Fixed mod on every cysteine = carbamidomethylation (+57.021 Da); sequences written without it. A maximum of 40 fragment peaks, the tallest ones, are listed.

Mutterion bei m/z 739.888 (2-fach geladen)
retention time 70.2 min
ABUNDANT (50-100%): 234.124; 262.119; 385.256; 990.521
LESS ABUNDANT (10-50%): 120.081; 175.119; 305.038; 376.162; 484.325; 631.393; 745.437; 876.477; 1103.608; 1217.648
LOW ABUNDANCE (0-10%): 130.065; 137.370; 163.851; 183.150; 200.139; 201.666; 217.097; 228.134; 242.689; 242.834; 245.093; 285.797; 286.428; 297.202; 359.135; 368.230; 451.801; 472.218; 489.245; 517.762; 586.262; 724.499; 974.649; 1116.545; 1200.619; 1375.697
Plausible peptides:
#1 NFNLNMNFVPLR: secure
Mods: none | Chemical formula: C67H103N19O17S | Calculated mass: 1477.7500 Da | Matched intensity: 88% | Bond coverage: 9 of 11 | Taxon: Homo sapiens | Order not shown by the fragments: N1-F2, P10-L11
Peak identities:
175.12 y1
385.26 y3
484.33 y4
631.39 y5
745.44 y6
876.48 y7
990.52 y8
1103.61 y9
1217.65 y10
262.12 b2
376.16 b3
489.25 b4
368.23 y3-NH3
1200.62 y10-NH3
245.09 b2-NH3
359.14 b3-NH3
472.22 b4-NH3
586.26 b5-NH3
234.12 a2
200.14 internal NL-CO
228.13 internal NL
120.08 immonium F

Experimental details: Sample: Homo sapiens. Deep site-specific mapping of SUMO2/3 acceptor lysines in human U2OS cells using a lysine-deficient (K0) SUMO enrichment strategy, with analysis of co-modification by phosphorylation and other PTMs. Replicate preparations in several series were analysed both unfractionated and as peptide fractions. Experimental condition: strain: U2OS; material: cells; method: Q Exactive HF; fraction: F4. Cleaved with trypsin. For these spectra the fragmentation method was HCD.